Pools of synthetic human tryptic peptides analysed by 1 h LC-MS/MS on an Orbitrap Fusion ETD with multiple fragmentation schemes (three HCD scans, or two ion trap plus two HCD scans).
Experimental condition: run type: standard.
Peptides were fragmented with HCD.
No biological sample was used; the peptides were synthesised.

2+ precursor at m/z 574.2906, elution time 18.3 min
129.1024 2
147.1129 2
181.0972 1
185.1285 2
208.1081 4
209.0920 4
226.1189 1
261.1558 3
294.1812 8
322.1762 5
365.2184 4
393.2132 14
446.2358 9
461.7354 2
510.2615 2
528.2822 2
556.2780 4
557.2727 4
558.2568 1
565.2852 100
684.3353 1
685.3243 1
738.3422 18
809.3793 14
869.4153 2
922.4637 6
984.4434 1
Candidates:
1. QPIAYEGQNK, probability 99%
Modified residues: none | Formula: C50H78N14O17 | Precursor mass error: -0.3 ppm | Bonds covered: 7 of 9 | Residues the ladder does not order: Y5-E6, G7-Q8
Peaks accounted for: 129.1024 (y1-H2O) | 147.1129 (y1) | 185.1285 (internal IA) | 208.1081 (b2-H2O) | 209.0920 (b2-NH3) | 226.1189 (b2) | 261.1558 (y2) | 322.1762 (b3-NH3) | 393.2132 (b4-NH3) | 446.2358 (y4) | 461.7354 (y8(2+)) | 510.2615 (y9(2+)) | 556.2780 (b5-NH3) | 557.2727 (y5-H2O) | 558.2568 (y5-NH3) | 565.2852 (prec-H2O(2+)) | 684.3353 (b6-H2O) | 685.3243 (b6-NH3) | 738.3422 (y6) | 809.3793 (y7) | 869.4153 (b8-H2O) | 922.4637 (y8) | 984.4434 (b9-NH3)